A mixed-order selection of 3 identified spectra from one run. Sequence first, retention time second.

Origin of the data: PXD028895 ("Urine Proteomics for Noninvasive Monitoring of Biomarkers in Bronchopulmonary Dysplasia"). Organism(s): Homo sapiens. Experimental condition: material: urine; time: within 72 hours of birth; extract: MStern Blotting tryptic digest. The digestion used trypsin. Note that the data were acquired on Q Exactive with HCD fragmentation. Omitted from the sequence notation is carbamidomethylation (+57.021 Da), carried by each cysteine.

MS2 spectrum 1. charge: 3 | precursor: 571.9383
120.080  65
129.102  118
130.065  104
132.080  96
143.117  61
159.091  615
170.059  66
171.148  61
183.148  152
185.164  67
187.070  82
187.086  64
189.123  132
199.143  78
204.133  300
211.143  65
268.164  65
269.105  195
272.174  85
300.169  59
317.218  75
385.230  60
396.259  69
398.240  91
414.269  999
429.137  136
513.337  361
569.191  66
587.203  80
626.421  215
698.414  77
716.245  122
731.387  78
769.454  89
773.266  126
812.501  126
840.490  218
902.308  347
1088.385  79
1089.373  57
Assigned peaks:
- 204.13: y2 +GK
- 317.22: y3 +I
- 414.27: y4 +P
- 513.34: y5 +V
- 626.42: y6 +L
- 812.50: y7 +W
- 269.11: b2 +MH
- 429.14: b3 +C
- 587.20: b5 +SA
- 716.25: b6 +E
- 773.27: b7 +G
- 902.31: b8 +E
- 1088.39: b9 +W
- 129.10: y1-H2O
- 396.26: y4-H2O
- 398.24: y7-NH3++
- 569.19: b5-H2O
- 183.15: PI-CO internal
- 187.07: EG internal
- 211.14: PI internal
- 268.16: PIG internal
- 272.17: WL-CO internal
- 300.17: WL internal
- 159.09: Imm-W
Proposed peptide: MHCSAEGEWLVPIGK
Probability: 90%
Retention time: 38.7 min

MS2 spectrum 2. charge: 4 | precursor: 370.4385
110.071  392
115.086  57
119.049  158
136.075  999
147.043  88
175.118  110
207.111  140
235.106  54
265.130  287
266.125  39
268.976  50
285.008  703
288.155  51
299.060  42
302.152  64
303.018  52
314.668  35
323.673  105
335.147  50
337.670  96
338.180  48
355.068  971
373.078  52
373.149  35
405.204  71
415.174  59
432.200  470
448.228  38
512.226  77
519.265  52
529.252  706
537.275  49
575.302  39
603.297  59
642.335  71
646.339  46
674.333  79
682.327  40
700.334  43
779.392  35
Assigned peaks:
- 175.12: y1 +R
- 335.15: y2 +C
- 432.20: y3 +P
- 529.25: y4 +P
- 265.13: y4++
- 642.34: y5 +L
- 779.39: y6 +H
- 235.11: b2 +YA
- 700.33: b7
- 415.17: y3-NH3
- 512.23: y4-NH3
- 682.33: b7-H2O
- 207.11: a2
- 266.13: AGH internal
- 338.18: HTV internal
- 110.07: Imm-H
- 136.08: Imm-Y
Proposed peptide: YAAGHTVHLPPCR
Probability: 99%
Retention time: 15.7 min

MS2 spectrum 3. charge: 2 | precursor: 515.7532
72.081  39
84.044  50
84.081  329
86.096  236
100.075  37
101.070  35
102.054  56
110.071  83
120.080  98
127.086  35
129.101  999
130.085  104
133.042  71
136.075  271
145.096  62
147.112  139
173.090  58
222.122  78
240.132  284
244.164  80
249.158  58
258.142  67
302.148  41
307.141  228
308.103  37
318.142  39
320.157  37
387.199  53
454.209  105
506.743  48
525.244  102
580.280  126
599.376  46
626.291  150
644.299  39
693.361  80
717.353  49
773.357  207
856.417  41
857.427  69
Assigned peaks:
- 147.11: y1 +K
- 307.14: y2 +C
- 454.21: y3 +F
- 525.24: y4 +A
- 626.29: y5 +T
- 773.36: y6 +F
- 258.14: b2 +EK
- 129.10: y1-H2O
- 130.09: y1-NH3
- 240.13: b2-H2O
- 387.20: b3-H2O
- 102.05: a1
- 506.74: p-H2O++
- 302.15: FTA-H2O internal
- 320.16: FTA internal
- 84.04: Imm-E-H2O
- 84.08: Imm-K-NH3
- 120.08: Imm-F
- 133.04: Imm-C(cam)
Proposed peptide: EKFTAFCK
Probability: 99%
Retention time: 18.2 min